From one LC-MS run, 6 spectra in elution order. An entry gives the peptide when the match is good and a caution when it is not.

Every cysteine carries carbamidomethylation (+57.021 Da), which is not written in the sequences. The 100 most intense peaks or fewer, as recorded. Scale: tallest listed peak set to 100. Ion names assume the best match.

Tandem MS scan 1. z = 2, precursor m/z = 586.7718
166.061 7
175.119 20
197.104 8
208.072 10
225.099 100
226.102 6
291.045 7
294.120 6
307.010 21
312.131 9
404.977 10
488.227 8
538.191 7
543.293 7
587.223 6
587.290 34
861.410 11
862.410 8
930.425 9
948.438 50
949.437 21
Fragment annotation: 175.119 y1, 543.293 y5, 861.410 y9, 948.438 y10, 225.099 b2, 312.131 b3, 930.425 y10-H2O, 294.120 b3-H2O, 197.104 a2, 226.102 b2+i, 862.410 y9+i, 949.437 y10+i
Candidate: SHSGSSSPSPSR
Estimated confidence: 90%
PTMs: none
Error: +6.2 ppm
Observed mass: 1171.529 Da

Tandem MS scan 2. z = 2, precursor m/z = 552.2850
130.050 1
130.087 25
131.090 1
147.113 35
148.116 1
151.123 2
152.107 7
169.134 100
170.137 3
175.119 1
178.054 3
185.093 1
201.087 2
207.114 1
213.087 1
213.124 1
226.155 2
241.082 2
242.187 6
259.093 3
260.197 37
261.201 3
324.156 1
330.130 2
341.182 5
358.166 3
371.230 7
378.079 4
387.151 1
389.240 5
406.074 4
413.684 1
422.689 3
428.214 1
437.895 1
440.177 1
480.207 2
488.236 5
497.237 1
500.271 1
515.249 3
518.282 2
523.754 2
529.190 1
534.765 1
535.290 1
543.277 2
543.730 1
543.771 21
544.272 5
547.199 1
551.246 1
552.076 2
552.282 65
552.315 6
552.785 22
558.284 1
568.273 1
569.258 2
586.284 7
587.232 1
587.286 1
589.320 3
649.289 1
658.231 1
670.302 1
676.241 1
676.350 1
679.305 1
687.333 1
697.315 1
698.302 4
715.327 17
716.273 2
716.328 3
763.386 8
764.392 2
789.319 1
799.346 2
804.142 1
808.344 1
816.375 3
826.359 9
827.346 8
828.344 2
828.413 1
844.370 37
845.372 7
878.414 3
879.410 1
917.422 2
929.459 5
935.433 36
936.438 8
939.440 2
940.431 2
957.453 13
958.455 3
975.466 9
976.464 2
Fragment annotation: 147.113 y1, 260.197 y2, 389.240 y3, 387.151 b3, 715.327 b6, 358.166 b6^2, 844.370 b7, 422.689 b7^2, 957.453 b8, 130.087 y1-NH3, 242.187 y2-H2O, 371.230 y3-H2O, 241.082 b2-NH3, 697.315 b6-H2O, 698.302 b6-NH3, 826.359 b7-H2O, 827.346 b7-NH3, 413.684 b7-H2O^2, 939.440 b8-H2O, 940.431 b8-NH3, 687.333 a6, 816.375 a7, 929.459 a8, 543.277 p-H2O^2, 543.771 p-NH3^2, 552.282 p^2, 201.087 int. AE, 259.093 int. EE, 515.249 int. QEEK, 131.090 y1-NH3+i, 148.116 y1+i, 261.201 y2+i, 544.272 p-NH3^2+i, 552.785 p^2+i, 716.328 b6+i, 828.344 b7-NH3+i, 845.372 b7+i, 958.455 b8+i
Candidate: EQEEKAEIK
Estimated confidence: 75%
Alternatives: EQEKEAEIK (confidence 5%)
These differ by one swap of neighbours.
Observed mass: 1102.555 Da

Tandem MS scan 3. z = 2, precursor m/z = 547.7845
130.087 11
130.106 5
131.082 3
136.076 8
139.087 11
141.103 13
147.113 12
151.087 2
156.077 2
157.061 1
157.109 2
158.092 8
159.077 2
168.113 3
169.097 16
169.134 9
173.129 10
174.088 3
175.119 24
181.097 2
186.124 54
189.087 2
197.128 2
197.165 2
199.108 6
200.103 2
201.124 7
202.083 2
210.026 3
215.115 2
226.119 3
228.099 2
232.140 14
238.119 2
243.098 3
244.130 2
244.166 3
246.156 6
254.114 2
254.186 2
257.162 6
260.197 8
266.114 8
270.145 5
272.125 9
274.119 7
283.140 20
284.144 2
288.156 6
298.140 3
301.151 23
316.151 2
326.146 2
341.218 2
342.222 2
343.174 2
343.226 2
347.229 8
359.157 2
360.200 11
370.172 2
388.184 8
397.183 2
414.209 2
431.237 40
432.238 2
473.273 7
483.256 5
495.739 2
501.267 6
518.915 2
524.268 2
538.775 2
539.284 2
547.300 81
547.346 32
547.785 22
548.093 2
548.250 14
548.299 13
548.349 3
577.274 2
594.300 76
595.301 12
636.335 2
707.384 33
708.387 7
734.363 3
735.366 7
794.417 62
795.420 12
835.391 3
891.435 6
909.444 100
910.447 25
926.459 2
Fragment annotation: 175.119 y1, 232.140 y2, 360.200 y3, 431.237 y4, 594.300 y5, 707.384 y6, 794.417 y7, 909.444 y8, 186.124 b2, 301.151 b3, 388.184 b4, 501.267 b5, 735.366 b7, 157.109 y1-H2O, 158.092 y1-NH3, 215.115 y2-NH3, 343.174 y3-NH3, 414.209 y4-NH3, 577.274 y5-NH3, 891.435 y8-H2O, 168.113 b2-H2O, 169.097 b2-NH3, 283.140 b3-H2O, 370.172 b4-H2O, 483.256 b5-H2O, 473.273 a5, 538.775 p-H2O^2, 547.785 p^2, 173.129 int. SL-CO, 200.103 int. AQ, 201.124 int. SL, 244.130 int. KD, 298.140 int. DSL-H2O, 316.151 int. DSL, 136.076 immonium Y, 284.144 b3-H2O+i, 432.238 y4+i, 595.301 y5+i, 708.387 y6+i, 795.420 y7+i, 910.447 y8+i
Candidate: GKDSLYAQGR
Estimated confidence: 99%
PTMs: none
Error: +2.6 ppm
Observed mass: 1093.554 Da

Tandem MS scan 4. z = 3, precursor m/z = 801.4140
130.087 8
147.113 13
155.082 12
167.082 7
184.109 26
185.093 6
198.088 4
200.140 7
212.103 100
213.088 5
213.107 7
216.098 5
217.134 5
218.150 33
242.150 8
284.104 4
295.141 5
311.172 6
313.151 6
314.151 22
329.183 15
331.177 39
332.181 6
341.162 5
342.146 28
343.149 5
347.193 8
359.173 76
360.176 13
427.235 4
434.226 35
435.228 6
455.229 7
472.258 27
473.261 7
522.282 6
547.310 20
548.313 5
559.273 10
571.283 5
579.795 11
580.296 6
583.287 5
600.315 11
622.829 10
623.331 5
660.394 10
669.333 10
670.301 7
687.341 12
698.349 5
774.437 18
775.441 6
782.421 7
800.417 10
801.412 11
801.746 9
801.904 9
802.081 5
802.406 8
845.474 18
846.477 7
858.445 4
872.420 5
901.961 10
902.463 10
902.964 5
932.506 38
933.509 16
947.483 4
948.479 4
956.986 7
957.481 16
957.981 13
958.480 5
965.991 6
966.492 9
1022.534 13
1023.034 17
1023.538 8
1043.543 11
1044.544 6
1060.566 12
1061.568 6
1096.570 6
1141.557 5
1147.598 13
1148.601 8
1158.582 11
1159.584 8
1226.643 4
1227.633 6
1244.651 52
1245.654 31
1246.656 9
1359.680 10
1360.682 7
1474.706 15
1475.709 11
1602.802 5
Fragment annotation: 472.258 y4, 1043.543 y9, 522.282 y9^2, 1158.582 y10, 579.795 y10^2, 1244.651 b13, 1359.680 b14, 1474.706 b15, 965.991 b19^2, 455.229 y4-NH3, 1141.557 y10-NH3, 571.283 y10-NH3^2, 1226.643 b13-H2O, 1227.633 b13-NH3, 956.986 b19-H2O^2, 957.481 b19-NH3^2, 801.412 p^3, 473.261 y4+i, 580.296 y10^2+i, 801.746 p^3+i, 802.081 p^3+2i, 957.981 b19-NH3^2+i, 958.480 b19-NH3^2+2i, 966.492 b19^2+i, 1044.544 y9+i, 1159.584 y10+i, 1245.654 b13+i, 1246.656 b13+2i, 1360.682 b14+i, 1475.709 b15+i
Candidate: [Gln->pyro-Glu]-QLTPLPPSAPTSADDNIKTPAER
Estimated confidence: 60%
Observed mass: 2401.220 Da

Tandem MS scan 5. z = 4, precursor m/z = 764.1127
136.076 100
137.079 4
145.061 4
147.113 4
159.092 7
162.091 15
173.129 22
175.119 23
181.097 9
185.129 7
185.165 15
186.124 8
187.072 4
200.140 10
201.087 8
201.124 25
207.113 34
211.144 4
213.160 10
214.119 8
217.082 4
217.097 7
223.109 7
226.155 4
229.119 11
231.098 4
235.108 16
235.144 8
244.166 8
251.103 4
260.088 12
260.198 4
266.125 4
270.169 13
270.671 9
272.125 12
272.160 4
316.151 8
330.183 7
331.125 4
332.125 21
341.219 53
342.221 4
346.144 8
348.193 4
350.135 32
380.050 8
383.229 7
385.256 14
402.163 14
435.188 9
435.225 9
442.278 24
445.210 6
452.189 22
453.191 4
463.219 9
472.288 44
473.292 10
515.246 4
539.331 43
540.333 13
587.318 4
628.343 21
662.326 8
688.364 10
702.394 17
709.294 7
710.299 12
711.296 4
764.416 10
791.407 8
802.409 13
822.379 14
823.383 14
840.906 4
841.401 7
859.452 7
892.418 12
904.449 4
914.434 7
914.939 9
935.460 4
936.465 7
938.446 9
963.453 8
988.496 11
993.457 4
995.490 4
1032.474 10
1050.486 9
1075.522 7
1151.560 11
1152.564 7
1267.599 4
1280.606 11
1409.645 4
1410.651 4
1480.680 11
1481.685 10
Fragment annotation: none
Candidate: none found
Observed mass: 3052.422 Da

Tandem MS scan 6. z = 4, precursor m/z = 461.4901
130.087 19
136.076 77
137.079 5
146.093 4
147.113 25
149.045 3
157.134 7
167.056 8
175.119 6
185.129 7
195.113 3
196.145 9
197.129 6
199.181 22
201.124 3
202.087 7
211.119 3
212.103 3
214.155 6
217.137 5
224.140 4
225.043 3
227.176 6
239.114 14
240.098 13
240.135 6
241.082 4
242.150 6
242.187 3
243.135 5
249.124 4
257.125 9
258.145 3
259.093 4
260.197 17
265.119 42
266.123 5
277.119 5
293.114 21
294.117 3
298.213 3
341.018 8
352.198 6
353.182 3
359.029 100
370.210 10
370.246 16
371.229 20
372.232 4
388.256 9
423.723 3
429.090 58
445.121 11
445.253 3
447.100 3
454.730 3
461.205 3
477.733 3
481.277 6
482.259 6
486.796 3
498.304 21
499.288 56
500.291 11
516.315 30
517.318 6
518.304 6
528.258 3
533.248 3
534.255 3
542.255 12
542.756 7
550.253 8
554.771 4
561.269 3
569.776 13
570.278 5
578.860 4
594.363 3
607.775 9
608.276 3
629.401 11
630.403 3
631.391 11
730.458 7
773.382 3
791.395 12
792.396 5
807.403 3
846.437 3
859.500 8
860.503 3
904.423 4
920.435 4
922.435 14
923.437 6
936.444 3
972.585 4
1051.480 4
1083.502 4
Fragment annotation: 147.113 y1, 260.197 y2, 388.256 y3, 516.315 y4, 629.401 y5, 293.114 b2, 550.253 b4, 477.733 b7^2, 1083.502 b8, 542.255 b8^2, 607.775 b9^2, 130.087 y1-NH3, 242.187 y2-H2O, 370.246 y3-H2O, 371.229 y3-NH3, 498.304 y4-H2O, 499.288 y4-NH3, 807.403 b6-H2O, 936.444 b7-H2O, 533.248 b8-H2O^2, 265.119 a2, 370.210 int. IQQ, 534.255 int. EKFE, 136.076 immonium Y, 137.079 immonium Y+i, 266.123 a2+i, 294.117 b2+i, 372.232 y3-NH3+i, 500.291 y4-NH3+i, 517.318 y4+i, 542.756 b8^2+i, 608.276 b9^2+i, 630.403 y5+i
Candidate: YEKEKFEEMIQQIK
Estimated confidence: 99%
PTMs: none
Error: +4.3 ppm
Observed mass: 1841.931 Da

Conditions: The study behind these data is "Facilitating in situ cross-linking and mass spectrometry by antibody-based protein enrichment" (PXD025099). Derived from Homo sapiens. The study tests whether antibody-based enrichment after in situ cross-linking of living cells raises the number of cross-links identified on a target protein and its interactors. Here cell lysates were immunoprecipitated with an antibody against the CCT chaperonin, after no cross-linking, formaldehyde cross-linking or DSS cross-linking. Sample details: treatment: no cross-linker; extract: anti-CCT antibody immunoprecipitation. Protease for the digest: trypsin. Instrument used: Q Exactive HF. Fragmentation used: HCD.